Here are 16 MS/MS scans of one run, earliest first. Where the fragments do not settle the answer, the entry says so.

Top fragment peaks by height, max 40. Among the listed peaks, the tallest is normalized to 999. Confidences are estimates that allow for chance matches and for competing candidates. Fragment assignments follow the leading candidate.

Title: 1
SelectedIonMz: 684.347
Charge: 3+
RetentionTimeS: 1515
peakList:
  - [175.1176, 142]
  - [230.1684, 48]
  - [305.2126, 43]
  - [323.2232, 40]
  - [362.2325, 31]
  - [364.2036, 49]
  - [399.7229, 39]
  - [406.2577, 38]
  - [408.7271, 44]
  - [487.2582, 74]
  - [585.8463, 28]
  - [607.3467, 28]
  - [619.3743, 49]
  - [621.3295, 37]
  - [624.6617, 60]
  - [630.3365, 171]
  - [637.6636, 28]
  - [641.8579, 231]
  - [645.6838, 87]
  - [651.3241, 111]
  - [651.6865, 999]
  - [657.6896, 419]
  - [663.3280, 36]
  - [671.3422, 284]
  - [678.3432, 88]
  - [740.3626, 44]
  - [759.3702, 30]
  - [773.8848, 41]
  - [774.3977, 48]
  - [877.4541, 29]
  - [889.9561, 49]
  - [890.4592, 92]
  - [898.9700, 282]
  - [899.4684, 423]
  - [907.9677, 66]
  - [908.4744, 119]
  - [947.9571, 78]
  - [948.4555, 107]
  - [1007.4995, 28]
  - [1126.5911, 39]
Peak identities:
175.12 → y_1+ +R
487.26 → y_5+
671.34 → y_7+ +PS
406.26 → b_1+ +(tmtpro)-T
408.73 → b_5++
607.35 → b_9++
740.36 → y_8-H3PO4+
774.40 → y_16-H3PO4++
364.20 → b_4-H2O++
399.72 → b_5-H2O++
641.86 → b_10-H3PO4++
773.88 → b_12-H2O++
651.69 → parent-H3PO4+++
678.34 → parent-H2O+++
305.21 → cleaved tag
Best hit: (tmtpro)-THTTALAGRS(ph)PSPASGR
Match confidence: 0.90
Also possible: -
Chemical formula: C76[13C]7H141N26[15N]2O30P
Taxon: Homo sapiens
Measured neutral mass: 2050.019 Da
Stretches of unproven order: H2-A5, L6-R9, P11-S12, P13-G16

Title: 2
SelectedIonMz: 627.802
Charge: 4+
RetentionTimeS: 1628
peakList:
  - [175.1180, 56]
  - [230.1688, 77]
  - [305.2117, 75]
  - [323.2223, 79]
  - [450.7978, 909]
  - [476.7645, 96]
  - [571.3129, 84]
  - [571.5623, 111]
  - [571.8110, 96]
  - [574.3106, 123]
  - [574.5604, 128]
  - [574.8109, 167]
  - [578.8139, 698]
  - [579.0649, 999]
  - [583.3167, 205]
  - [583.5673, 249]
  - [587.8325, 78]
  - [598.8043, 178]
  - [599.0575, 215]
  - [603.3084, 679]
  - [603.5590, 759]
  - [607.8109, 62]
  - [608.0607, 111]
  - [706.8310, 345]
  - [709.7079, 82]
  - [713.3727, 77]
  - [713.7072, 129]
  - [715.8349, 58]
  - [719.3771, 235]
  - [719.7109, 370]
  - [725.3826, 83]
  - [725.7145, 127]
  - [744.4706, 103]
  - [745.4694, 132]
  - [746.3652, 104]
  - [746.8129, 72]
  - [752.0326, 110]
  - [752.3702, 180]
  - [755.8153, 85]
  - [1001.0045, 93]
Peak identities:
450.80 → y_5++
476.76 → b_6-H3PO4++
755.82 → b_11-H3PO4++
603.31 → parent-H3PO4++++
305.21 → cleaved tag
603.56 → parent-H3PO4++++ iso1
Best hit: (tmtpro)-T(ph)PSRHSC(cam)SGSS(ph)PPRVK(tmtpro)
Match confidence: 0.15
Also possible: (tmtpro)-TPS(ph)RHSC(cam)SGSS(ph)PPRVK(tmtpro), probability 0.10; (tmtpro)-TPSRHS(ph)C(cam)SGSS(ph)PPRVK(tmtpro), probability 0.10; other, probability 0.65
The peaks do not settle the modification site.
Measured neutral mass: 2507.179 Da

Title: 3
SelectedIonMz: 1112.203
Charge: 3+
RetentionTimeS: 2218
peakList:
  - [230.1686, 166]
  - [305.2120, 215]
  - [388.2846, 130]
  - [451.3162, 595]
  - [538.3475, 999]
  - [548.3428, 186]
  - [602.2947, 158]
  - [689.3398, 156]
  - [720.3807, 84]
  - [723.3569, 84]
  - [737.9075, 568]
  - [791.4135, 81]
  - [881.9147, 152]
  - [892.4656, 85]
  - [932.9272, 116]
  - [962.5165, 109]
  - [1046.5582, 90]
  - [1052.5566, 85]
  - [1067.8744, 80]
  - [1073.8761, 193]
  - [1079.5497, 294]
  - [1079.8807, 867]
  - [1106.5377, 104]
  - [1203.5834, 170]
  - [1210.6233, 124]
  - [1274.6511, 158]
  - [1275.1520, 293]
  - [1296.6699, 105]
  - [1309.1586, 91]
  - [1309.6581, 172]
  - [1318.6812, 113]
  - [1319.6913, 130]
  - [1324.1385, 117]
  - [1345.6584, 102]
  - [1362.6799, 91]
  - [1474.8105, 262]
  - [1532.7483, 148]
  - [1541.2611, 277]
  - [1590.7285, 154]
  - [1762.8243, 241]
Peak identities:
689.34 → y_13++
1203.58 → b_7+
1532.75 → b_10+ +LTD
1079.55 → parent-H3PO4+++
1106.54 → parent-NH3+++
305.21 → cleaved tag
1079.88 → parent-H3PO4+++ iso1
Best hit: (tmtpro)-ETQAIY(ph)LLTDGRPDQGTSS(ph)HLLLTAAV
Match confidence: 0.10
Also possible: (tmtpro)-ETQAIY(ph)LLTDGRPDQGTS(ph)SHLLLTAAV, probability 0.10; (tmtpro)-ET(ph)QAIYLLTDGRPDQGTSS(ph)HLLLTAAV, probability 0.05; (tmtpro)-ET(ph)QAIYLLTDGRPDQGTS(ph)SHLLLTAAV, probability 0.05; other, probability 0.70
The peaks do not settle the modification site.
Measured neutral mass: 3333.587 Da

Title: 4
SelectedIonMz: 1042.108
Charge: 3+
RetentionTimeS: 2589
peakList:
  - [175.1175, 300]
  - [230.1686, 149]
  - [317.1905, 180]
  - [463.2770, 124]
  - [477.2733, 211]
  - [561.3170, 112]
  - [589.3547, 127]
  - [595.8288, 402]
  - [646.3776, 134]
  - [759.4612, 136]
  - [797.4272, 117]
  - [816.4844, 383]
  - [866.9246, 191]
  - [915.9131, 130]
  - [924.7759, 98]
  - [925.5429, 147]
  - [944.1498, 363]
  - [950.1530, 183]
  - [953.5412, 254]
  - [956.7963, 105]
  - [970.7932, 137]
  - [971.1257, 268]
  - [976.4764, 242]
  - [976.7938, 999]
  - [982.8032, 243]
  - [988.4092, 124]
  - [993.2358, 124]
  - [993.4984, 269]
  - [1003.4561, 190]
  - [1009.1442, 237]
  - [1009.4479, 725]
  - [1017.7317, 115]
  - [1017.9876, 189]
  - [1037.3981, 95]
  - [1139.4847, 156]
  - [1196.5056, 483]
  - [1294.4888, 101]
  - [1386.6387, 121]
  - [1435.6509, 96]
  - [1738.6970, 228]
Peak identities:
175.12 → y_1+ +R
317.19 → y_3+ +AA
1294.49 → y_12+
589.35 → b_4+
646.38 → b_5+ +G
759.46 → b_6+ +L
816.48 → b_7+ +G
953.54 → b_8+ +H
477.27 → b_8++
561.32 → b_10++ +PA
915.91 → b_17++
1139.48 → y_11-H3PO4+
1196.51 → y_12-H3PO4+
1738.70 → y_18-H3PO4+
1037.40 → y_21-H3PO4++
595.83 → b_11-H3PO4++
866.92 → b_17-H3PO4++
925.54 → a_8+
1009.45 → parent-H3PO4+++
Best hit: (tmtpro)-AAAAGLGHPAS(ph)PGGSEDGPPGS(ph)EEEDAAR
Match confidence: 0.90
Also possible: -
Chemical formula: C116[13C]7H193N35[15N]2O54P2
Taxon: Homo sapiens
Measured neutral mass: 3123.302 Da
Stretches of unproven order: A1-A4, P9-A10, S11-D17, G18-D26

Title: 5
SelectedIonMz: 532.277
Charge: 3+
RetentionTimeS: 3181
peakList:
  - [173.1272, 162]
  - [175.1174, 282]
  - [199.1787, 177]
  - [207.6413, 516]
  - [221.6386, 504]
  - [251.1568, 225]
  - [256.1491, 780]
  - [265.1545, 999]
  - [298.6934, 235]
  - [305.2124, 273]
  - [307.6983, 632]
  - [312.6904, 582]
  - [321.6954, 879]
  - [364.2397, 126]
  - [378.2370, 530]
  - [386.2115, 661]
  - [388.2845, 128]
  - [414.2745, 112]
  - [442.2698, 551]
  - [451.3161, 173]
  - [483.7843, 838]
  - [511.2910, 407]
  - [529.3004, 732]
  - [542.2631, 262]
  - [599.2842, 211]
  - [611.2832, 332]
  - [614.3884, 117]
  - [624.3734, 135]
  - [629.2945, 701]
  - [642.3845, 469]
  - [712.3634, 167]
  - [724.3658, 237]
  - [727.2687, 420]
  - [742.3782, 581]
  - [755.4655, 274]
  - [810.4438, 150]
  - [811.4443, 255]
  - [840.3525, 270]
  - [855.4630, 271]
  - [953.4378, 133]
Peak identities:
175.12 → y_1+ +R
386.21 → y_3+ +PN
727.27 → y_6+ +SSS(ph)
840.35 → y_7+ +L
953.44 → y_8+ +L
442.27 → b_1+ +(tmtpro)-H
221.64 → b_1++
529.30 → b_2+ +S
265.15 → b_2++
642.38 → b_3+ +L
321.70 → b_3++
755.47 → b_4+ +L
378.24 → b_4++
542.26 → y_5-H3PO4+
629.29 → y_6-H3PO4+
742.38 → y_7-H3PO4+
855.46 → y_8-H3PO4+
511.29 → b_2-H2O+
256.15 → b_2-H2O++
624.37 → b_3-H2O+
312.69 → b_3-H2O++
414.27 → a_1+
614.39 → a_3+
305.21 → cleaved tag
Best hit: (tmtpro)-HSLLLSSS(ph)PNR
Match confidence: 0.90
Also possible: (tmtpro)-HSLLLSS(ph)SPNR, probability 0.05
The peaks do not settle the modification site.
Chemical formula: C59[13C]7H113N18[15N]2O23P
Measured neutral mass: 1593.809 Da
Stretches of unproven order: S6-S8, P9-N10

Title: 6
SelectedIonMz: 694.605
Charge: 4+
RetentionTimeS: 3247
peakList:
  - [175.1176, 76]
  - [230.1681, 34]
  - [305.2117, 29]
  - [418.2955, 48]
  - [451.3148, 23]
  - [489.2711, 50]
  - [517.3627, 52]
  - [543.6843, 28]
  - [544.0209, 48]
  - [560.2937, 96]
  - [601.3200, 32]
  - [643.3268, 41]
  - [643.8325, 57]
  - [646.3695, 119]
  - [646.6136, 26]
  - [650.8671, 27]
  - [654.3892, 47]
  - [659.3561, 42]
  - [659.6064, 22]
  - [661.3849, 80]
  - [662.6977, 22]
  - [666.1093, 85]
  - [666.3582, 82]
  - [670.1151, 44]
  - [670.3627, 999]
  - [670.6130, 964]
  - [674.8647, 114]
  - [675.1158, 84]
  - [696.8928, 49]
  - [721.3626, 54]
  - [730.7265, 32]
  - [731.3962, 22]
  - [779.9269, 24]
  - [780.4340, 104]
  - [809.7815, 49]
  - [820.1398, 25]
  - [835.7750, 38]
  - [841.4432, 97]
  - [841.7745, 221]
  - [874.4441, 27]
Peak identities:
175.12 → y_1+ +R
489.27 → y_4+ +NLS
560.29 → y_9++
418.30 → b_1+ +(tmtpro)-L
517.36 → b_2+ +V
696.89 → b_10++
643.33 → y_11-H3PO4++
779.93 → b_12-H3PO4++
670.12 → parent-H3PO4++++
305.21 → cleaved tag
643.83 → y_11-H3PO4++ iso1
Best hit: (tmtpro)-LVPTGPTHREPS(ph)PVRYDNLSR
Match confidence: 0.90
Also possible: -
Chemical formula: C112[13C]7H193N34[15N]2O38P
Taxon: Homo sapiens
Measured neutral mass: 2774.391 Da
Stretches of unproven order: P3-E10, P11-S12, P13-D17, N18-S20

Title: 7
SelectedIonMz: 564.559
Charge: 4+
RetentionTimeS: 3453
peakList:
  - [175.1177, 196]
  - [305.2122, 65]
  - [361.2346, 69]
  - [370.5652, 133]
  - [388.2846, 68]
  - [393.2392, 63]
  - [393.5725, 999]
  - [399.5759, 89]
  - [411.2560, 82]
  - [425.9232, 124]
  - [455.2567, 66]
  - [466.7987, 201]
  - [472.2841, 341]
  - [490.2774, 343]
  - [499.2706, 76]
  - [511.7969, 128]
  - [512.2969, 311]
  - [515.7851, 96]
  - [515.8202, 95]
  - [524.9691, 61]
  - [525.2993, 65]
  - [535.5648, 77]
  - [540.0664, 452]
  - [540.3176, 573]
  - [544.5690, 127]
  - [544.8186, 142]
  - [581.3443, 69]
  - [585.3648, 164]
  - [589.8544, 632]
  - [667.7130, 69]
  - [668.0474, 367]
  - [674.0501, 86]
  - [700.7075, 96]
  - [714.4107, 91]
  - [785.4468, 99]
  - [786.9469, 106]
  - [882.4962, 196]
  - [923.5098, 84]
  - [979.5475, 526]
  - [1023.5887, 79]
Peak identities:
175.12 → y_1+ +R
472.28 → y_4+ +PSL
585.36 → y_5+ +L
714.41 → y_6+ +E
785.45 → y_7+ +A
882.50 → y_8+ +P
979.55 → y_9+ +P
490.28 → y_9++
370.57 → b_4+++
455.26 → y_4-NH3+
589.85 → b_5-H3PO4++
786.95 → b_9-H3PO4++
540.07 → parent-H3PO4++++
411.26 → internal LPSL
305.21 → cleaved tag
540.32 → parent-H3PO4++++ iso1
Best hit: (tmtpro)-K(tmtpro)RSES(ph)PPAELPSLR
Match confidence: 0.90
Also possible: (tmtpro)-K(tmtpro)RS(ph)ESPPAELPSLR, probability 0.10
The peaks do not settle the modification site.
Chemical formula: C83[13C]14H166N23[15N]4O31P
Measured neutral mass: 2254.207 Da
Stretches of unproven order: K1-E4, P11-L13

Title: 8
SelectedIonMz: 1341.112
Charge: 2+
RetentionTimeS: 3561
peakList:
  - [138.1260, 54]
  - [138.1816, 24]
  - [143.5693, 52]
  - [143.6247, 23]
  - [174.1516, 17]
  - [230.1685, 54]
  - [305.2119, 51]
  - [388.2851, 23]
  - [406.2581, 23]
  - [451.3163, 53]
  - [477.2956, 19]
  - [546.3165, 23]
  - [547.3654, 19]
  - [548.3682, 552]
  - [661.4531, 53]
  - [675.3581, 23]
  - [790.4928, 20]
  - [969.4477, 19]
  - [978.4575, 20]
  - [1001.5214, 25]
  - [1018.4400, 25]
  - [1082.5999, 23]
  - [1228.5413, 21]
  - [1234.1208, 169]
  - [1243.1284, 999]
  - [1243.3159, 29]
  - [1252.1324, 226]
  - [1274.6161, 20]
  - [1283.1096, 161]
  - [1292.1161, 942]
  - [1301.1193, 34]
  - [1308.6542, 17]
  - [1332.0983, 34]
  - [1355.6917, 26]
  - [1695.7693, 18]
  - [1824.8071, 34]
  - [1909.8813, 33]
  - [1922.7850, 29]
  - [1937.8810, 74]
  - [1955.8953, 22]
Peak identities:
451.32 → y_1+ +K(tmtpro)
548.37 → y_2+ +P
661.45 → y_3+ +I
790.49 → y_4+ +E
1082.60 → y_6+ +YE
1355.69 → y_9+ +GSE
406.26 → b_1+ +(tmtpro)-T
477.30 → b_2+ +A
546.32 → b_3-H3PO4+
675.36 → b_4-H3PO4+
1228.54 → b_8-H3PO4+
1922.79 → b_14-H3PO4+
1018.44 → b_15-H3PO4++
1292.12 → parent-H3PO4++
1332.10 → parent-H2O++
305.21 → cleaved tag
Best hit: (tmtpro)-TAS(ph)ETRS(ph)EGSEYEEIPK(tmtpro)
Match confidence: 0.65
Also possible: (tmtpro)-TAS(ph)ET(ph)RSEGSEYEEIPK(tmtpro), probability 0.25
The peaks do not settle the modification site.
Measured neutral mass: 2680.209 Da

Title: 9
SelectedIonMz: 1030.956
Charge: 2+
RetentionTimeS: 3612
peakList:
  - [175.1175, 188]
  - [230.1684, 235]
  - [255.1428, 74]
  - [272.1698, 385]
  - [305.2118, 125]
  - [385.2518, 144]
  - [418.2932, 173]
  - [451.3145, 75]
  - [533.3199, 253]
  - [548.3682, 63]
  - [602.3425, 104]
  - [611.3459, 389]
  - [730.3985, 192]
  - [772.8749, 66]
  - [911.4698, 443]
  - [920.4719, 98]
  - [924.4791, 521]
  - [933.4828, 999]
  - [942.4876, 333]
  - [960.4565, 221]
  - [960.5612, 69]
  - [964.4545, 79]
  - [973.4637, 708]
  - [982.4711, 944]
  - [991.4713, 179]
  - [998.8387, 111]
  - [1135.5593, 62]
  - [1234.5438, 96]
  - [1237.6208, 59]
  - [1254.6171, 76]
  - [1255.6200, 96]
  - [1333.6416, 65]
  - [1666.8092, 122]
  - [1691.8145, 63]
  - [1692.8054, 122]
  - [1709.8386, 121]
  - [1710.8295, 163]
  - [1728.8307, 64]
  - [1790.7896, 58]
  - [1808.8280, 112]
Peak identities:
175.12 → y_1+ +R
272.17 → y_2+ +P
385.25 → y_3+ +L
611.35 → y_5+ +PE
418.29 → b_1+ +(tmtpro)-L
533.32 → b_2+ +D
255.14 → y_2-NH3+
1135.56 → y_10-H3PO4+
602.34 → b_3-H3PO4+
730.40 → b_4-H3PO4+
305.21 → cleaved tag
Best hit: (tmtpro)-LDS(ph)QPQETS(ph)PELPR
Match confidence: 0.90
Also possible: (tmtpro)-LDS(ph)QPQET(ph)SPELPR, probability 0.05
The peaks do not settle the modification site.
Chemical formula: C75[13C]7H136N20[15N]2O35P2
Taxon: Homo sapiens
Measured neutral mass: 2059.897 Da
Stretches of unproven order: S3-S9, P10-E11

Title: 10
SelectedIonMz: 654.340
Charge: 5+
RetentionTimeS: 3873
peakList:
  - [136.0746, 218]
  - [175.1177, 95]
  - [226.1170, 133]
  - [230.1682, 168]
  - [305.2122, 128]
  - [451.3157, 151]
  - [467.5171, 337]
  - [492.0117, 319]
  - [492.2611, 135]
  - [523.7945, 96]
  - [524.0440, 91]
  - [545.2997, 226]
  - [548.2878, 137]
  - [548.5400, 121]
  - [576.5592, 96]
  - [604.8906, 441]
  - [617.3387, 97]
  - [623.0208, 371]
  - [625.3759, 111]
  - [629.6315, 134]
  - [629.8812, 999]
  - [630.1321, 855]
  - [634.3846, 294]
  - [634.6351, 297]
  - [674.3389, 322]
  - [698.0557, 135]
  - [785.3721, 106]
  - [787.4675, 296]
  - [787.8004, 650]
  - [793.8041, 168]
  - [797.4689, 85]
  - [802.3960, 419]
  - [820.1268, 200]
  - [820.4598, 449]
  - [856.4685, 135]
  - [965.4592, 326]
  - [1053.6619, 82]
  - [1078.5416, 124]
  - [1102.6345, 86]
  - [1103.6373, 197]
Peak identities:
175.12 → y_1+ +R
545.30 → y_4+ +IQE
674.34 → y_5+ +E
802.40 → y_6+ +Q
965.46 → y_7+ +Y
1078.54 → y_8+ +L
617.34 → b_8+++
785.37 → y_6-NH3+
136.07 → imm. Y
305.21 → cleaved tag
Best hit: (tmtpro)-GHK(tmtpro)GS(ph)FK(tmtpro)DDPQLYQEIQER
Match confidence: 0.90
Also possible: -
Chemical formula: C123[13C]21H227N32[15N]6O45P
Taxon: Homo sapiens
Measured neutral mass: 3266.664 Da
Stretches of unproven order: G1-D8, D9-Q11, I16-E18

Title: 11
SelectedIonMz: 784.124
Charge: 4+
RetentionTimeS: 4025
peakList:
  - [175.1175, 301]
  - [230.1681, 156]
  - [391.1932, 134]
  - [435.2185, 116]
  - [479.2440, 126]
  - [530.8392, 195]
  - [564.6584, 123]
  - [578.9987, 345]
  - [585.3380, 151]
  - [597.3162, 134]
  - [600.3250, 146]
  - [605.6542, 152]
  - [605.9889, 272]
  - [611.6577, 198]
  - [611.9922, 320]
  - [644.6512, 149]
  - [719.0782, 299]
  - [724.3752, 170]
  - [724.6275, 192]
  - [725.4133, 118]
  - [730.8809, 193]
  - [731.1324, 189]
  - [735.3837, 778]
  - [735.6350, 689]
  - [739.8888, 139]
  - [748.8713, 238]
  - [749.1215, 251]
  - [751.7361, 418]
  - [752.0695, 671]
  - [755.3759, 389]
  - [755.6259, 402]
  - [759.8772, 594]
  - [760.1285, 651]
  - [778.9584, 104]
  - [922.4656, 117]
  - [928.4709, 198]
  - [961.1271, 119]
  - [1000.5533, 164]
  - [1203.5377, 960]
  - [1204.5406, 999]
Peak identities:
175.12 → y_1+ +R
1203.54 → y_10+
605.99 → b_10+++
1204.54 → y_10+ iso1
Best hit: (tmtpro)-S(ph)TSSRSLK(tmtpro)S(ph)LDPENSETELER
Match confidence: 0.10
Also possible: (tmtpro)-S(ph)TSSRS(ph)LK(tmtpro)SLDPENSETELER, probability 0.05; (tmtpro)-S(ph)TSS(ph)RSLK(tmtpro)SLDPENSETELER, probability 0.05; (tmtpro)-S(ph)TS(ph)SRSLK(tmtpro)SLDPENSETELER, probability 0.05; other, probability 0.75
The peaks do not settle the modification site.
Measured neutral mass: 3132.467 Da

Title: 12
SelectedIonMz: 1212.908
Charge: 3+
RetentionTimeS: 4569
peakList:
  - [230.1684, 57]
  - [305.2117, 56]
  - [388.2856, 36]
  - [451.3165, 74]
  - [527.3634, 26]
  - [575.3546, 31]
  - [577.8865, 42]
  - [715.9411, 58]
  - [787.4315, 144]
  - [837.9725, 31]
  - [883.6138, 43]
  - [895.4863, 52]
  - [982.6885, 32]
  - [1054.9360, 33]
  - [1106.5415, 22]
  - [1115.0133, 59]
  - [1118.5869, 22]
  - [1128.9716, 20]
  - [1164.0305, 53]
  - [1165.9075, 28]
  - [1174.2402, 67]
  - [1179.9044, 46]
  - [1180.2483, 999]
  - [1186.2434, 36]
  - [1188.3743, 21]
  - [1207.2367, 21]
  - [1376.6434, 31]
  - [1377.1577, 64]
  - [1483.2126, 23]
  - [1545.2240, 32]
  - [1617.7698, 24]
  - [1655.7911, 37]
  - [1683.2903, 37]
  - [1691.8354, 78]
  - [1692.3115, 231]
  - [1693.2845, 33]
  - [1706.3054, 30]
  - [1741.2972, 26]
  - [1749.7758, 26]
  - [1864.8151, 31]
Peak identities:
451.32 → y_1+ +K(tmtpro)
883.61 → y_2+ +K(tmtpro)
982.69 → y_3+ +V
527.36 → y_4++ +A
577.89 → y_5++ +T
715.94 → y_7++ +FE
837.97 → y_9++ +ED
895.49 → y_10++ +D
575.35 → b_2+ +(tmtpro)-NR
787.43 → b_4+ +PD
1118.59 → b_7-H3PO4+
1749.78 → b_12-H3PO4+
1864.82 → b_13-H3PO4+
1054.94 → b_15-H3PO4++
1180.25 → parent-H3PO4+++
1207.24 → parent-NH3+++
305.21 → cleaved tag
Best hit: (tmtpro)-NRPDYVS(ph)EEEEDDEDFETAVK(tmtpro)K(tmtpro)
Match confidence: 0.99
Also possible: -
Chemical formula: C135[13C]21H242N31[15N]6O59P
Taxon: Homo sapiens
Measured neutral mass: 3635.702 Da
Stretches of unproven order: N1-R2, P3-D4, Y5-D12, E14-D15, F16-E17

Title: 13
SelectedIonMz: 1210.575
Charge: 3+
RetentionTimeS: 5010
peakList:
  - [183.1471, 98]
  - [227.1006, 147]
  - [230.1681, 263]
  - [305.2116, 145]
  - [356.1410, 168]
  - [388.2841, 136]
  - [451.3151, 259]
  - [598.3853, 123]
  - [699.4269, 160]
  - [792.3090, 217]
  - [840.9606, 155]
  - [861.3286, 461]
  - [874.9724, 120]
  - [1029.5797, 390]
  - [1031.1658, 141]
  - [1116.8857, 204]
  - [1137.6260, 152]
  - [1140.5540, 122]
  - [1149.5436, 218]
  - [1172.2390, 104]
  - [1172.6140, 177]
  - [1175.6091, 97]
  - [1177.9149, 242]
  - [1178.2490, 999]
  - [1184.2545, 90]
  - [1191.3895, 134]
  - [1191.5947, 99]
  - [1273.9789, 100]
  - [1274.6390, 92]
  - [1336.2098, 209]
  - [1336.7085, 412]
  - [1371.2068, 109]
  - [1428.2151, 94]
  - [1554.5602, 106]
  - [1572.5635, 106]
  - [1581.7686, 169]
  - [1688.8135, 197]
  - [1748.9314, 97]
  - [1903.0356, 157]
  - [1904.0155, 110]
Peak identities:
451.32 → y_1+ +K(tmtpro)
598.39 → y_2+ +F
699.43 → y_3+ +T
1748.93 → y_9+
874.97 → y_9++
1029.58 → y_12++ +PIV
1172.61 → y_15++ +ASQ
1336.21 → y_18++ +PTE
792.31 → b_7+
1572.56 → b_14+
1428.22 → y_20-H3PO4++
861.33 → b_8-H3PO4+
1554.56 → b_14-H2O+
1177.91 → parent-H3PO4+++
356.14 → internal PEE
305.21 → cleaved tag
1336.71 → y_18++ iso1
Best hit: (ac)-AAPEEHDS(ph)PTEASQPIVEEEETK(tmtpro)TFK(tmtpro)
Match confidence: 0.90
Also possible: -
Chemical formula: C142[13C]14H244N33[15N]4O59P
Taxon: Homo sapiens
Measured neutral mass: 3628.703 Da
Stretches of unproven order: A1-D7, P9-E11, A12-Q14, P15-V17, E18-K23

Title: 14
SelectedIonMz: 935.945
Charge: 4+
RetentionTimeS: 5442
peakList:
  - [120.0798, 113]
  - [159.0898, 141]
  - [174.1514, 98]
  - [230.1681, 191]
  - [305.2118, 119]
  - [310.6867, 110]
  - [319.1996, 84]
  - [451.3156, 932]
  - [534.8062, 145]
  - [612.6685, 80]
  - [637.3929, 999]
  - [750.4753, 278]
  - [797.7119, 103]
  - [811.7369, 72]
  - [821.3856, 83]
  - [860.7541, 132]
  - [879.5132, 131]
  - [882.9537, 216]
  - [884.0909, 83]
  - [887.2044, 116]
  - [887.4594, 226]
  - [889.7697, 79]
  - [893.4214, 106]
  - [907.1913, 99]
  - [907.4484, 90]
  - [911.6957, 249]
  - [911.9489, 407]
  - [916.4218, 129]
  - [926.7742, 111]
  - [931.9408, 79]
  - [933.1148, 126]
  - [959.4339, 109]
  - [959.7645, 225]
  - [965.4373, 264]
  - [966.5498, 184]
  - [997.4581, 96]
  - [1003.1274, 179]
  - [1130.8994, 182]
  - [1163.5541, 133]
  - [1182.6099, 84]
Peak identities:
451.32 → y_1+ +K(tmtpro)
637.39 → y_2+ +W
319.20 → y_2++
750.48 → y_3+ +L
879.51 → y_4+ +E
966.55 → y_5+ +S
1182.61 → y_7+ +SE
534.81 → b_4++
310.69 → y_2-NH3++
159.09 → imm. W
305.21 → cleaved tag
Best hit: (tmtpro)-K(tmtpro)SEDS(ph)LLRNS(ph)DEEESASESELWK(tmtpro)
Match confidence: 0.35
Also possible: (tmtpro)-K(tmtpro)SEDSLLRNS(ph)DEEES(ph)ASESELWK(tmtpro), probability 0.20; (tmtpro)-K(tmtpro)SEDS(ph)LLRNSDEEES(ph)ASESELWK(tmtpro), probability 0.20; other, probability 0.25
The peaks do not settle the modification site.
Measured neutral mass: 3739.751 Da

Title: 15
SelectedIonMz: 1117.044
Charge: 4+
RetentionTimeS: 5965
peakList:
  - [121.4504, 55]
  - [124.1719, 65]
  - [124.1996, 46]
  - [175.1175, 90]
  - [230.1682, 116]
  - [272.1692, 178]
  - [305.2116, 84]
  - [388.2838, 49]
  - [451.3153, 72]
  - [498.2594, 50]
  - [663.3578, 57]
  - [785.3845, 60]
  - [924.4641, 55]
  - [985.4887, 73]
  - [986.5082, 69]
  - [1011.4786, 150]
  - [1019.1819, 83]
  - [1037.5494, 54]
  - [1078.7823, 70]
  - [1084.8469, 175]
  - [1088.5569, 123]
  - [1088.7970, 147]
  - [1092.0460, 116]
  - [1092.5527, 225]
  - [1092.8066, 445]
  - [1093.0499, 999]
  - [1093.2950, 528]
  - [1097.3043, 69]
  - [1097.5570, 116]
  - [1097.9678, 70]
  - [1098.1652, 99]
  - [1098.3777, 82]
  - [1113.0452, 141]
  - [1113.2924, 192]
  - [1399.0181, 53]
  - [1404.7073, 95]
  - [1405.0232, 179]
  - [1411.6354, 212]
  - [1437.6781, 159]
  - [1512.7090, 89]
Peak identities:
175.12 → y_1+ +R
272.17 → y_2+ +P
498.26 → y_4+ +PE
785.38 → y_6+ +WT
1011.48 → y_8+ +PE
1411.64 → y_12+
986.51 → y_14++ +K(tmtpro)Q
1092.05 → y_16++ +PN
663.36 → b_4+
924.46 → b_6+ +FN
1037.55 → b_7+ +I
1512.71 → b_11+
1093.05 → b_15-H3PO4++
1092.55 → parent-H3PO4++++
305.21 → cleaved tag
1092.81 → parent-H3PO4++++ iso1
Best hit: (tmtpro)-EGTAFNISSWDK(tmtpro)NGS(ph)PNK(tmtpro)QPSSEPEWTPEPR
Match confidence: 0.75
Also possible: (tmtpro)-EGTAFNISS(ph)WDK(tmtpro)NGSPNK(tmtpro)QPSSEPEWTPEPR, probability 0.05; (tmtpro)-EGTAFNIS(ph)SWDK(tmtpro)NGSPNK(tmtpro)QPSSEPEWTPEPR, probability 0.05
The peaks do not settle the modification site.
Taxon: Homo sapiens
Measured neutral mass: 4464.147 Da

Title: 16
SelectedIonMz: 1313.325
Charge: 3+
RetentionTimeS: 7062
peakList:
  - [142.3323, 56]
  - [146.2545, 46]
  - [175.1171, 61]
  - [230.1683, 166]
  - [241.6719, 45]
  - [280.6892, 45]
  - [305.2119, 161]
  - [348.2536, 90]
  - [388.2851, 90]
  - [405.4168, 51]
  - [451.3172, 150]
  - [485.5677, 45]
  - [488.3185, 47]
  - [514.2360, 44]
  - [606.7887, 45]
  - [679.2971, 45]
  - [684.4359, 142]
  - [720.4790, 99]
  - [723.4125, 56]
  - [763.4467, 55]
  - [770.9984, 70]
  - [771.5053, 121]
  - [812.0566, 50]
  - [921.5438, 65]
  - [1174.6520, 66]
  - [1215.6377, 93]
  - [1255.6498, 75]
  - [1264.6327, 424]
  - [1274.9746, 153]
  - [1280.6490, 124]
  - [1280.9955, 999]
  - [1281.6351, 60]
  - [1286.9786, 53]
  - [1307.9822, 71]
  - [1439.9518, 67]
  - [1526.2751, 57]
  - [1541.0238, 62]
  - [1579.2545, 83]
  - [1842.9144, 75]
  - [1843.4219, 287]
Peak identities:
175.12 → y_1+ +R
488.32 → y_4+ +SLL
684.44 → y_6+ +PV
1439.95 → y_10+
720.48 → y_10++
1541.02 → y_11+ +T
771.00 → y_11++
921.54 → y_14++ +ADD
1280.65 → parent-H3PO4+++
305.21 → cleaved tag
771.51 → y_11++ iso1
Best hit: (tmtpro)-SK(tmtpro)DEEEDEES(ph)DDADDTPILK(tmtpro)PVSLLR
Match confidence: 0.30
Also possible: (tmtpro)-S(ph)K(tmtpro)DEEEDEESDDADDTPILK(tmtpro)PVSLLR, probability 0.30; other, probability 0.40
The peaks do not settle the modification site.
Measured neutral mass: 3936.953 Da

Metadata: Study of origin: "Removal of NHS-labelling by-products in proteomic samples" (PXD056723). Species listed for the study: Homo sapiens and Bos taurus. Recorded for this sample: strain: Expi293; material: cell line tryptic peptides; treatment: pooled quench conditions; extract: phosphopeptide enriched (Zr IMAC); pooled channels: Tris, hydroxylamine, methylamine quench. The peptides result from digestion with trypsin. For these measurements the instrument was Orbitrap Ascend and fragmentation was done by HCD.